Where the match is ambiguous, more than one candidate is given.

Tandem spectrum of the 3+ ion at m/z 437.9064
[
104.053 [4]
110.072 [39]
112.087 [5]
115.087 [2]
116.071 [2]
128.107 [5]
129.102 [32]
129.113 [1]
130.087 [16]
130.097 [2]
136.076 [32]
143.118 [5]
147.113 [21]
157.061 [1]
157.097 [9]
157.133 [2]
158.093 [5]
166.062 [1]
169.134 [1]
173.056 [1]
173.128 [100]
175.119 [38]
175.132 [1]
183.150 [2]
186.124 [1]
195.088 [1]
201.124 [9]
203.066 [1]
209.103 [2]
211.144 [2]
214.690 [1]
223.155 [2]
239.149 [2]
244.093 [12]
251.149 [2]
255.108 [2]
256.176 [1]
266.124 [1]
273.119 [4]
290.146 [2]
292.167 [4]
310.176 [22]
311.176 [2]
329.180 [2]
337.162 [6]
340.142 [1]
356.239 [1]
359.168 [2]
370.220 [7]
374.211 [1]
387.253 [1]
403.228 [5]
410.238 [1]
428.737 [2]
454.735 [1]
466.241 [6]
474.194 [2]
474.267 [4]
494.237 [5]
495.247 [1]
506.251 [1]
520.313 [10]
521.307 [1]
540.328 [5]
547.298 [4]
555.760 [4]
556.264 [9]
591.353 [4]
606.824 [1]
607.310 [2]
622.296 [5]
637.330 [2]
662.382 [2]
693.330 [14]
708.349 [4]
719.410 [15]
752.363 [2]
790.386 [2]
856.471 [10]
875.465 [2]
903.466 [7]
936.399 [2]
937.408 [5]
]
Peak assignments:
y_1 +K 147.113
y_2 +Y 310.176
y_4 +PI 520.313
y_5 +A 591.353
y_6 +A 662.382
y_7 +G 719.410
y_8 +H 856.471
y_8 2+ 428.737
y_12 2+ 606.824
b_2 +VG 157.097
y_1-NH3 130.087
y_2-H2O 292.167
a_2 129.102
internal GDA 244.093
internal HGA 266.124
internal HGAA 337.162
immonium H 110.072
immonium Y 136.076
Best hit: VGDAIHGAAPIYK
Reliability: 0.99
Calculated mass: 1310.6983 Da
Error: -0.7 ppm
Matched intensity: 42%
Cleavages seen: 9 of 12
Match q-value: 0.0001

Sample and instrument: The sample derives from Microbacterium sp. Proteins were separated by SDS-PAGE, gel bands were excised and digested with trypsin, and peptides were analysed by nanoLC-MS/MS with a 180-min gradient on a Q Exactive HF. Conditions of this sample: strain: HG3. The protease here was trypsin. Acquisition was done on Q Exactive HF.